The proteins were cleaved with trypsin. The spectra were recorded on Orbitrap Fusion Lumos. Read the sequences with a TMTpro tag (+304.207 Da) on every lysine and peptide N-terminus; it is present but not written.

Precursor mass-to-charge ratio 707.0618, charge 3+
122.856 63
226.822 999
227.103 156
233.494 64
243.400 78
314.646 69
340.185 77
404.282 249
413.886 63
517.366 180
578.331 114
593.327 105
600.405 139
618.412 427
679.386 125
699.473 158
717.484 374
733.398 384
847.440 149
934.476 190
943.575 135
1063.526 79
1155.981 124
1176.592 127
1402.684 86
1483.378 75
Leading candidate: VLTVPELESNPQYVAR, firm
Modifications: only the fixed ones
Molecular formula: C89[13C]7H156N22[15N]2O29
Calculated mass: 2118.1646 Da
Bonds covered: 9 of 15
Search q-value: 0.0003
Measured neutral mass: 2118.164 Da
Residues whose order the peaks leave open: P5-E6, P11-R16
Fragment ions: 618.412 -> b3, 733.398 -> y6, 717.484 -> b4, 404.282 -> b1, 934.476 -> y8, 517.366 -> b2, 699.473 -> b4-H2O, 227.103 -> internal PE, 847.440 -> y7, 600.405 -> b3-H2O, 943.575 -> b6, 1176.592 -> y10, 1402.684 -> y12, 1063.526 -> y9, 340.185 -> internal PEL